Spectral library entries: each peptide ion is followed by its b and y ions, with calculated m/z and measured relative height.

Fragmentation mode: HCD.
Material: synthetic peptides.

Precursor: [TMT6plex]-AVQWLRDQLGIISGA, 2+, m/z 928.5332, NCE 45
147.076|17 <y2+>
234.108|14 <y3+>
301.207|99 <b1+>
347.193|2 <y4+>
400.276|62 <b2+>
528.334|100 <b3+>
549.817|26 <b7++>
613.846|15 <b8++>
670.388|10 <b9++>
698.899|24 <b10++>
714.414|51 <b4+>
755.441|4 <b11++>
827.498|24 <b5+>
1029.569|2 <y10+>
1098.626|9 <b7+>
1142.653|1 <y11+>
1226.684|3 <b8+>
1328.732|4 <y12+>
1396.790|5 <b10+>
1456.791|2 <y13+>
1555.859|2 <y14+>

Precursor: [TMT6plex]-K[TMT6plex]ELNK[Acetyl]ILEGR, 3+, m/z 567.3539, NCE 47
175.119|42 <y1+>
232.140|100 <y2+>
294.179|1 <y5++>
294.218|13 <b1++>
358.739|50 <b2++>
361.183|13 <y3+>
415.281|15 <b3++>
472.302|35 <b4++>
474.267|24 <y4+>
557.355|40 <b5++>
587.351|13 <y5+>
587.428|4 <b1+>
613.897|7 <b6++>
670.439|1 <b7++>
716.471|6 <b2+>
757.457|9 <y6+>
829.555|2 <b3+>
871.500|7 <y7+>
943.598|9 <b4+>
984.584|7 <y8+>
1113.626|6 <y9+>

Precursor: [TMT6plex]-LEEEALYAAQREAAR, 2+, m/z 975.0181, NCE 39
175.119|79 <y1+>
317.193|29 <y3+>
343.254|100 <b1+>
446.236|27 <y4+>
472.297|66 <b2+>
601.339|47 <b3+>
602.337|10 <y5+>
730.395|81 <y6+>
801.433|89 <y7+>
914.503|81 <b6+>
1077.567|32 <b7+>
1148.617|31 <y10+>
1219.654|22 <y11+>
1348.697|13 <y12+>

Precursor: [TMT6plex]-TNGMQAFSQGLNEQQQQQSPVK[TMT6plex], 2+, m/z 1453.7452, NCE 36
331.218|9 <b1+>
376.276|64 <y1+>
445.261|19 <b2+>
502.282|17 <b3+>
572.397|100 <y3+>
633.323|31 <b4+>
659.429|54 <y4+>
761.381|61 <b5+>
787.488|23 <y5+>
832.418|51 <b6+>
915.546|13 <y6+>
979.487|43 <b7+>
1043.605|13 <y7+>
1066.519|20 <b8+>
1171.663|14 <y8+>
1194.578|17 <b9+>
1251.599|13 <b10+>
1299.722|6 <y9+>
1364.683|13 <b11+>

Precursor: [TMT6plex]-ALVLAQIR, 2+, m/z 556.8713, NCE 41
175.119|69 <y1+>
288.203|9 <y2+>
301.207|47 <b1+>
414.291|59 <b2+>
416.262|5 <y3+>
487.299|12 <y4+>
513.360|100 <b3+>
600.383|19 <y5+>
626.444|84 <b4+>
697.481|57 <b5+>
699.451|21 <y6+>
812.535|28 <y7+>
825.540|22 <b6+>

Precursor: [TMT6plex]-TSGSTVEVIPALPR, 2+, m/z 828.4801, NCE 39
175.119|20 <y1+>
272.172|51 <y2+>
331.218|43 <b1+>
385.256|10 <y3+>
418.250|20 <b2+>
456.293|4 <y4+>
475.271|14 <b3+>
553.346|68 <y5+>
562.303|20 <b4+>
663.351|37 <b5+>
666.430|18 <y6+>
762.419|32 <b6+>
765.498|32 <y7+>
891.462|100 <b7+>
894.541|18 <y8+>
990.531|70 <b8+>
993.609|14 <y9+>
1094.657|11 <y10+>
1103.615|45 <b9+>
1181.689|8 <y11+>
1200.667|2 <b10+>
1238.710|18 <y12+>
1271.704|6 <b11+>
1325.742|31 <y13+>
1384.788|2 <b12+>
1481.841|6 <b13+>

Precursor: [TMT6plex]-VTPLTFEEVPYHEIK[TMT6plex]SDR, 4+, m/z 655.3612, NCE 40
175.119|53 <y1+>
290.146|2 <y2+>
329.239|27 <b1+>
367.722|2 <y4++>
371.879|12 <y7+++>
377.178|2 <y3+>
424.264|7 <y5++>
426.233|1 <y8+++>
430.286|84 <b2+>
458.584|7 <y9+++>
488.785|12 <y6++>
557.314|32 <y7++>
638.846|19 <y8++>
640.423|43 <b4+>
687.372|100 <y9++>
734.436|6 <y4+>
736.907|12 <y10++>
741.471|47 <b5+>
801.428|9 <y11++>
847.520|11 <y5+>
865.949|5 <y12++>
888.539|11 <b6+>
939.483|9 <y13++>
976.562|14 <y6+>
1017.582|11 <b7+>
1113.621|8 <y7+>
1146.624|12 <b8+>
1276.685|4 <y8+>
1373.737|14 <y9+>

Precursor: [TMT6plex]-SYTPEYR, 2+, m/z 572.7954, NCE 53
175.119|100 <y1+>
317.202|66 <b1+>
338.182|41 <y2+>
467.225|2 <y3+>
480.266|54 <b2+>
564.278|13 <y4+>
581.313|36 <b3+>
807.409|2 <b5+>
970.472|1 <b6+>

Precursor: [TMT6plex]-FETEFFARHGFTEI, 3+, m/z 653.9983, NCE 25
612.812|33 <y10++>
629.327|67 <b8++>
697.856|67 <b9++>
726.367|33 <b10++>
736.371|67 <b4+>
799.901|100 <b11++>
850.425|67 <b12++>
914.946|100 <b13++>